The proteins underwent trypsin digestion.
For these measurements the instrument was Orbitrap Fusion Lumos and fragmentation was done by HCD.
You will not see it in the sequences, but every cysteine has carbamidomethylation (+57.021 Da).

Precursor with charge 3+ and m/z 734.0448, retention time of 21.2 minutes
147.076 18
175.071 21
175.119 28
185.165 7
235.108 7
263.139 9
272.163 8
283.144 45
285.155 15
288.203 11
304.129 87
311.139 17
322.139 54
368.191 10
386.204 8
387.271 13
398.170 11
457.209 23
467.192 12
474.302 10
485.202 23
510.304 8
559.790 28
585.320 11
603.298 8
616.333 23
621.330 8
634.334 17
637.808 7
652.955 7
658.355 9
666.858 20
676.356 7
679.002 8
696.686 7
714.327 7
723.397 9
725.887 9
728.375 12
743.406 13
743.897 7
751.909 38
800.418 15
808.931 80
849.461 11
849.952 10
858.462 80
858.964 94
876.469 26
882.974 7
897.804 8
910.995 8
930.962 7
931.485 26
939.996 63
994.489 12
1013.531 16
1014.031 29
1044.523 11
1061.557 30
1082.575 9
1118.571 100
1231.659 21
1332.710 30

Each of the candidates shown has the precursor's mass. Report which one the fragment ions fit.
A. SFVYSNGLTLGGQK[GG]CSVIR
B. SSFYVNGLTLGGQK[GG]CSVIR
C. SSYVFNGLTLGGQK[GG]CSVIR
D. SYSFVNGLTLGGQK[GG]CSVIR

Chosen: B (SSFYVNGLTLGGQK[GG]CSVIR). Number of matched b and y ions: 17 for A, 22 for B, 18 for C and 18 for D.

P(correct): 99%
Fragment annotation: a2 = 147.08; b2 = 175.07; y1 = 175.12; int SF = 235.11; int YV = 263.14; int GLT = 272.16; int FY-CO = 283.14; int NGL = 285.16; y2 = 288.20; b3-H2O = 304.13; int FY = 311.14; b3 = 322.14; int NGLT = 386.20; y3 = 387.27; int SFY = 398.17; a4 = 457.21; b4-H2O = 467.19; y4 = 474.30; b4 = 485.20; y9^2 = 559.79; y10^2 = 616.33; y5 = 634.33; y11^2 = 666.86; y12^2 = 723.40; prec-NH3^3 = 728.38; y13^2 = 751.91; y14-NH3^2 = 800.42; y14^2 = 808.93; y15-H2O^2 = 849.46; y15-NH3^2 = 849.95; y15^2 = 858.46; y15^2 iso1 = 858.96; y6 = 876.47; y16-NH3^2 = 931.49; y16^2 = 940.00; y17^2 = 1013.53; y17^2 iso1 = 1014.03; y8-NH3 = 1044.52; y8 = 1061.56; y9 = 1118.57; y10 = 1231.66; y11 = 1332.71